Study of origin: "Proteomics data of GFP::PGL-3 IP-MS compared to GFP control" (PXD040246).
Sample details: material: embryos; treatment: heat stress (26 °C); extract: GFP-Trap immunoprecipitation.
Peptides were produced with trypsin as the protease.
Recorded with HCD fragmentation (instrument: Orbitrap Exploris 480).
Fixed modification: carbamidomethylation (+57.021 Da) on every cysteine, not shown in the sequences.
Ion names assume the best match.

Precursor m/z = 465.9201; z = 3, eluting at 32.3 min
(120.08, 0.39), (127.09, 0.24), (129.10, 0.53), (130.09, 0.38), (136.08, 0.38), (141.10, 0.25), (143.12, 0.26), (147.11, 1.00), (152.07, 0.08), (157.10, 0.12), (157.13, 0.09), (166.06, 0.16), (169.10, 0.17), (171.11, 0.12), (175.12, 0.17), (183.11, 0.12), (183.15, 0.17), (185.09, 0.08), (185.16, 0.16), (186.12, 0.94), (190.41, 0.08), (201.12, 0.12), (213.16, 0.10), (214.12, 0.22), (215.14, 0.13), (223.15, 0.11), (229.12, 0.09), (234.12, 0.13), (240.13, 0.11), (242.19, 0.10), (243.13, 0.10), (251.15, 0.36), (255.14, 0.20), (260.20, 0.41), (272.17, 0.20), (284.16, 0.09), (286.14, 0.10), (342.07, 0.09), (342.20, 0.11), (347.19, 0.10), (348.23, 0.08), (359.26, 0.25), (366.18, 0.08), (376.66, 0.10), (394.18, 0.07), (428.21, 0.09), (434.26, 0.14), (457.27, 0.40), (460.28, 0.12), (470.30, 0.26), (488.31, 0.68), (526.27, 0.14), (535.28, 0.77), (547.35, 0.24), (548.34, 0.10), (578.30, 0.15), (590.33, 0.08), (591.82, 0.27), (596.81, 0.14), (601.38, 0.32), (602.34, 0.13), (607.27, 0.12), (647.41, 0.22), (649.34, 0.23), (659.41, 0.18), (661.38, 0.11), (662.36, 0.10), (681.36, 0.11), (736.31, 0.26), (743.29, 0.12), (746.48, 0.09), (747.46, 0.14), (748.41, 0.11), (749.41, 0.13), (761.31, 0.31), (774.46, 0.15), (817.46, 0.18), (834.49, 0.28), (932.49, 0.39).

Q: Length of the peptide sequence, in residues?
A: A total of 12 residues.

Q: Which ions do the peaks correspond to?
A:
y1 +K	147.11
y2 +I	260.20
y3 +V	359.26
y4 +E	488.31
y5 +I	601.38
y7 +SE	817.46
y8 +D	932.49
y9²⁺ +H	535.28
y10²⁺ +I	591.82
b2 +NV	214.12
y1-H2O	129.10
y1-NH3	130.09
y2-H2O	242.19
y4-H2O	470.30
y9-H2O²⁺	526.27
a2	186.12
internal IEV	342.20

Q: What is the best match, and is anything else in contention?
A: NVIHDSEIEVIK, almost certain, 99%

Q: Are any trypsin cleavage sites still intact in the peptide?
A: No.

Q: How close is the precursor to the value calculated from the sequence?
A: Error in ppm: -1.5 (calculated m/z 465.9208).

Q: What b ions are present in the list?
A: b2.

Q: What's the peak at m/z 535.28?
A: At m/z 535.28: y9²⁺, corresponding to the last 9 residues (HDSEIEVIK), charge 2+.